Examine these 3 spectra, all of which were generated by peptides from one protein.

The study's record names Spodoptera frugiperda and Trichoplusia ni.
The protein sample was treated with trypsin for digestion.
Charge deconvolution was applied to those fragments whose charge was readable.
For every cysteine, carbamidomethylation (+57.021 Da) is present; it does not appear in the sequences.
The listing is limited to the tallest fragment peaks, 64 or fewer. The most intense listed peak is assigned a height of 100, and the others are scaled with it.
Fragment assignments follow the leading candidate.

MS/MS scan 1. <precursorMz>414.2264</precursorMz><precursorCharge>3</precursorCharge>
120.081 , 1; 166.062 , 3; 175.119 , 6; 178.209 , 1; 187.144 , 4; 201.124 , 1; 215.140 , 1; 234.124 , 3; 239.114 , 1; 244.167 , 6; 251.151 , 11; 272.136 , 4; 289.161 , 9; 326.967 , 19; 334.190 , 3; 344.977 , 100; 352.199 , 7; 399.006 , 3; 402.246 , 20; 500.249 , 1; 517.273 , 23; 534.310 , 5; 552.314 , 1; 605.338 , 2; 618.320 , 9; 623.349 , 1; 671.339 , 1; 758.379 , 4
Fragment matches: y1 at 175.119; TL-CO internal at 187.144; LS internal at 201.124; TL internal at 215.140; HT internal at 239.114; b2 at 251.151; y2-NH3 at 272.136; y2 at 289.161; b3-H2O at 334.190; b3 at 352.199; y3 at 402.246; y4-NH3 at 500.249; y4 at 517.273; b5-H2O at 534.310; b5 at 552.314; b6-H2O at 605.338; y5 at 618.320; b6 at 623.349; y7-H2O at 758.379
ID: LHTLSATDLNR (99%)

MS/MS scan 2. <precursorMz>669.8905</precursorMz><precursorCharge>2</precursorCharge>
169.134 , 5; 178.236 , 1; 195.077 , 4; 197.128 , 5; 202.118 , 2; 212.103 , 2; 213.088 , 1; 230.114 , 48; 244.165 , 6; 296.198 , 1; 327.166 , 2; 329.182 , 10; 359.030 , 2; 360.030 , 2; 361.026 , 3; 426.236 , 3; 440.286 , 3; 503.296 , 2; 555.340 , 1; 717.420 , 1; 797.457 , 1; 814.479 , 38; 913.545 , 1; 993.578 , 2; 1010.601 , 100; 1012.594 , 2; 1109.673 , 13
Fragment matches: VP-CO internal at 169.134; VP internal at 197.128; a2 at 202.118; b2-H2O at 212.103; b2-NH3 at 213.088; b2 at 230.114; VPV internal at 296.198; b3 at 329.182; b4 at 426.236; y4 at 503.296; y10^2 at 555.340; y6 at 717.420; y7-NH3 at 797.457; y7 at 814.479; y8 at 913.545; y9-NH3 at 993.578; y9 at 1010.601; y10 at 1109.673
ID: TQVPVPTISQLR (99%)

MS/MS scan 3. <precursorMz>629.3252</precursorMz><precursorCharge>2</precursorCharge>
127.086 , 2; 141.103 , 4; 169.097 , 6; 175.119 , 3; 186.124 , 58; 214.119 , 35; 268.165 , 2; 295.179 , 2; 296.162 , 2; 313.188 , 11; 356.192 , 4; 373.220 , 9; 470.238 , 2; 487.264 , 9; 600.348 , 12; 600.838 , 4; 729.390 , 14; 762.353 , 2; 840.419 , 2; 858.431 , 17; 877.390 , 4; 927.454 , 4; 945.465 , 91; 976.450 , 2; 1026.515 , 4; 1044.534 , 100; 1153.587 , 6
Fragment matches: y1 at 175.119; a2 at 186.124; b2 at 214.119; b3-H2O at 295.179; b3-NH3 at 296.162; b3 at 313.188; y3-NH3 at 356.192; y3 at 373.220; y4-NH3 at 470.238; y4 at 487.264; y5 at 600.348; y6 at 729.390; y7-H2O at 840.419; y7 at 858.431; y8-H2O at 927.454; y8 at 945.465; y9-H2O at 1026.515; y9 at 1044.534
ID: NVVSEELNPTR (99%)

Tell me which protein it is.
DnaJ homolog subfamily C member 10 (LOC113497229, A0A7E5VWJ3, Trichoplusia ni).

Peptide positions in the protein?
TQVPVPTISQLR (802-813), LHTLSATDLNR (1002-1012), NVVSEELNPTR (1234-1244).

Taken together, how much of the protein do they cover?
2% of the sequence (34 out of 1364 residues).